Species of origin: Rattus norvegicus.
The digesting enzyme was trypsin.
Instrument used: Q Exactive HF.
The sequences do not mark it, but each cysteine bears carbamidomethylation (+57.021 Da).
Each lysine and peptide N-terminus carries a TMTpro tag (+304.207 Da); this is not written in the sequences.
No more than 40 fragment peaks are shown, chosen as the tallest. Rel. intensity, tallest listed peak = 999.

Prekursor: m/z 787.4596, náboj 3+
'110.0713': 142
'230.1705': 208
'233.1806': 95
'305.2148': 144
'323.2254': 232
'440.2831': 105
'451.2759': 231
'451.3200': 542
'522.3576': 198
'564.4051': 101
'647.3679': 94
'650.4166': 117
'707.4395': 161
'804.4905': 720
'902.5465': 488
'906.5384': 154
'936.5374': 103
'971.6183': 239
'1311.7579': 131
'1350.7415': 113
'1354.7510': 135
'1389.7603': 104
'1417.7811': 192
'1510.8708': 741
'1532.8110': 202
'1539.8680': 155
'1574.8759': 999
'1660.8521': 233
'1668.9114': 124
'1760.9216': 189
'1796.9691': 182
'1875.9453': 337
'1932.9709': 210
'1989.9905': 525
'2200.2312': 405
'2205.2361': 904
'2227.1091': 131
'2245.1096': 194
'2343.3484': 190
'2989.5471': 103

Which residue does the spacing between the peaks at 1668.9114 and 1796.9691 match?
Gap of 128.0577 observed, consistent with residue mass 128.0586 for glutamine (Q).

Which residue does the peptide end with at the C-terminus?
Residue: lysine (K).

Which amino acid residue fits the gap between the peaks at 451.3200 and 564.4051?
The match is leucine or isoleucine (L/I): gap 113.0851, residue mass 113.0841.

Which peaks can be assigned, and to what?
451.3200: y1
564.4051: y2
936.5374: y5
1389.7603: y9
971.6183: b3
1311.7579: b6
1539.8680: b8
1668.9114: b9
1796.9691: b10
305.2148: whole tag

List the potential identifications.
* KYAPENLDEQIK - very strong

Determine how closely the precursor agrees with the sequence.
The expected m/z is 787.4596, making the error 0.0 ppm.

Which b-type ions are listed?
b3, b6, b8, b9 and b10.